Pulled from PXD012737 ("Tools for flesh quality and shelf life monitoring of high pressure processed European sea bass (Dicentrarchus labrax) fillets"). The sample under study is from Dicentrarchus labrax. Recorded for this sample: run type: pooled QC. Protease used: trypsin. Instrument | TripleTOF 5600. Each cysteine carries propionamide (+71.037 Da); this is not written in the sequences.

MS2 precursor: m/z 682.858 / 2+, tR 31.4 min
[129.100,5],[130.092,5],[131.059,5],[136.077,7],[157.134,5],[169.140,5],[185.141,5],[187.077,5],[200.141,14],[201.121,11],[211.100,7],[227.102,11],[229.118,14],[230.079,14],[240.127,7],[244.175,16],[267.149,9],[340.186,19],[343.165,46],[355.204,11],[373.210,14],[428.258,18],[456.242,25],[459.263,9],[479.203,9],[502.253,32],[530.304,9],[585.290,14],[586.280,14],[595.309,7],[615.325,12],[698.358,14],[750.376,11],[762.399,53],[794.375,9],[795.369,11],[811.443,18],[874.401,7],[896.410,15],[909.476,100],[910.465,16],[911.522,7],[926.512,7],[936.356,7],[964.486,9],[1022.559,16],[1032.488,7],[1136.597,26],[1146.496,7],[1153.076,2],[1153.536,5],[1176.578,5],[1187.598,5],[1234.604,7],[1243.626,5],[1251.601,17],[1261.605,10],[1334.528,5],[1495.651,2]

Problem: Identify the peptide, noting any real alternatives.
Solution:
1. LDNLFFIEEPK, very high, 99%

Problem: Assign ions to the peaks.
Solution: 909.476 -> y7, 762.399 -> y6, 343.165 -> b3, 502.253 -> y4, 1136.597 -> y9, 456.242 -> b4, 1251.601 -> y10, 1022.559 -> y8, 586.280 -> b5-NH3, 230.079 -> internal-DN, 229.118 -> b2, 373.210 -> y3, 615.325 -> y5, 750.376 -> b6, 201.121 -> a2, 227.102 -> internal-EP, 355.204 -> y3-H2O, 1234.604 -> y10-NH3

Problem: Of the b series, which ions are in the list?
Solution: b2, b3, b4 and b6.

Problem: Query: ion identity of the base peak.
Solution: The identity of the m/z 909.476 peak is y7: the last 7 residues (FFIEEPK), charge 1+.